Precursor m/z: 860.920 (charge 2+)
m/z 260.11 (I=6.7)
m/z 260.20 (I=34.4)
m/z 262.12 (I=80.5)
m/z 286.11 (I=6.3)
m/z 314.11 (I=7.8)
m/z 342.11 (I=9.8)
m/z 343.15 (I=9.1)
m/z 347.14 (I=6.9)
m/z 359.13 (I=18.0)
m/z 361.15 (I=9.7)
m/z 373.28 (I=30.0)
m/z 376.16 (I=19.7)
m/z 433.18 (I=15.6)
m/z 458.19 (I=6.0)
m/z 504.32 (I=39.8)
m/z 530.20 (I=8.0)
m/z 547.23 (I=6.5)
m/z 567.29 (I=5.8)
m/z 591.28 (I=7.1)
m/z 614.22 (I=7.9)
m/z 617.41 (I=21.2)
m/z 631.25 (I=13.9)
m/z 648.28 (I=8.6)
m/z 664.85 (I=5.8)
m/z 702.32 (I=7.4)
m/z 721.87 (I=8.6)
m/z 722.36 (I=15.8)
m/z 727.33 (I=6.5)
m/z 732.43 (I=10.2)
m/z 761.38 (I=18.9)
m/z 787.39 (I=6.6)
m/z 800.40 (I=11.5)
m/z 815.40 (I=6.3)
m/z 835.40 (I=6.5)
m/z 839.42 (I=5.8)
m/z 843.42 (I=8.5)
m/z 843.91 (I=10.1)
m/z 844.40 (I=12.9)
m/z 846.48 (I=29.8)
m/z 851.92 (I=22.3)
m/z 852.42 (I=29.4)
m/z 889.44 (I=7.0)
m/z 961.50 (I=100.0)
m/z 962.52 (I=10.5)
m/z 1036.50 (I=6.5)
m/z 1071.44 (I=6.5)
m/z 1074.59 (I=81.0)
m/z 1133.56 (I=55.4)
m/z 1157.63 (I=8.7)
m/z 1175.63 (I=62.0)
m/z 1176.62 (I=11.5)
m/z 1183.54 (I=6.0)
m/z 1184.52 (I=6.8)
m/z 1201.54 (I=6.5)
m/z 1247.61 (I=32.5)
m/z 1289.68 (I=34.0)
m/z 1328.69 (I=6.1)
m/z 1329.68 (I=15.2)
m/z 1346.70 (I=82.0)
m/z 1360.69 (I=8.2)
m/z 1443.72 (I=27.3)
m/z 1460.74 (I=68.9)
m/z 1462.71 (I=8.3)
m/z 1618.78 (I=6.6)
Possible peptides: {"QMTINPFQGLSEAER": "confident"}
Molecular formula: C73H117N21O25S
Calculated monoisotopic mass: 1719.8250 Da
Share of listed intensity explained: 21%
Bonds covered: 8 of 14
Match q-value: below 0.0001
Source protein: DAC domain-containing protein (MXAN_3199, Q1D7H3)
Taxon: Myxococcus xanthus
Order taken from the database: Q1-M2, G9-L10, S11-R15
Annotated peaks: 591.28 (y5), 761.38 (y7), 889.44 (y8), 1036.50 (y9), 1133.56 (y10), 567.29 (y10^2), 1247.61 (y11), 1360.69 (y12), 260.11 (b2), 361.15 (b3), 1443.72 (y13-18), 722.36 (y13-18^2), 343.15 (b3-18), 851.92 (parent-18^2), 852.42 (parent-17^2)

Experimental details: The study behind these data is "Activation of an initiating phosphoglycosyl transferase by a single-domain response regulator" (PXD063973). The biological material was derived from Myxococcus xanthus DK 1622. Recorded for this sample: strain: DK1622 background; material: cells. Digestion protease: trypsin. Instrument: Orbitrap Exploris 480; fragmentation: HCD.